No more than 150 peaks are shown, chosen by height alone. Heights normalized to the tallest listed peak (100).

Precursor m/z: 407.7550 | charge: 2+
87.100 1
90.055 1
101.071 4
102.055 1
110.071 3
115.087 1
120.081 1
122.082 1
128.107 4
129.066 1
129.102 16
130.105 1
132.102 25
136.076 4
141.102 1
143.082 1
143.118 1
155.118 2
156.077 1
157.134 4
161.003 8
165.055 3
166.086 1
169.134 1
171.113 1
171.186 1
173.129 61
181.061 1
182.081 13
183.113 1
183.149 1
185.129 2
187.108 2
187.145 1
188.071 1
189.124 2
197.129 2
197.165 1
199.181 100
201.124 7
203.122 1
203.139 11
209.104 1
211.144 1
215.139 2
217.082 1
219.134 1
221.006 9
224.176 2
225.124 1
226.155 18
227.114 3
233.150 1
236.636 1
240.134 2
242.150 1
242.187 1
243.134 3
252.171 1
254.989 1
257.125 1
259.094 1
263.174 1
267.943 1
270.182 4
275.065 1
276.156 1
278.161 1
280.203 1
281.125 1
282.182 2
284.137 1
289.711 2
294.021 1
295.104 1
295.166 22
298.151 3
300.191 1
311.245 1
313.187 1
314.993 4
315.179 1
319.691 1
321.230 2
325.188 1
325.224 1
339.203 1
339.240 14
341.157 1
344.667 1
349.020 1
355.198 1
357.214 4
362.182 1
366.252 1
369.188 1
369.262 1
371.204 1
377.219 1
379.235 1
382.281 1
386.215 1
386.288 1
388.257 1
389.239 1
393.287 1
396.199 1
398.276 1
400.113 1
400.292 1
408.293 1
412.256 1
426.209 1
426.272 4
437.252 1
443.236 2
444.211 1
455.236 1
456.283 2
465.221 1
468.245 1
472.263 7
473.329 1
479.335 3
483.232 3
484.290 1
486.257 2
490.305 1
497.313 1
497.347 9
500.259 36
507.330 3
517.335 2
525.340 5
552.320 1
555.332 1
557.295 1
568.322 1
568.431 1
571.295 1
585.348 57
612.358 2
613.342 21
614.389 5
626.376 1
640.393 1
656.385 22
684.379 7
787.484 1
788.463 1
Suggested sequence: TVPKISVA (medium)
Measured neutral mass: 813.495 Da
Peak labels: 90.055 y1, 171.113 y2-H2O, 173.129 a2, 183.113 b2-H2O, 189.124 y2, 201.124 b2, 270.182 b5++, 276.156 y3, 389.239 y4, 398.276 a4, 426.272 b4, 517.335 y5, 614.389 y6

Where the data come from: Derived from Caenorhabditis elegans. Recorded for this sample: strain: syp-4::ha(ie29); gfp::cosa-1(meIs8); genotype: HA-tagged SYP-4, GFP-tagged COSA-1; material: meiotic nuclei from germline; time: young adult (48 hours after L1); medium: peptone-enriched nematode growth medium with E. coli OP50; treatment: bait: anti-HA antibody (SYP-4::HA); extract: anti-HA immunoprecipitation, in-gel digestion. Proteolysis was carried out with chymotrypsin.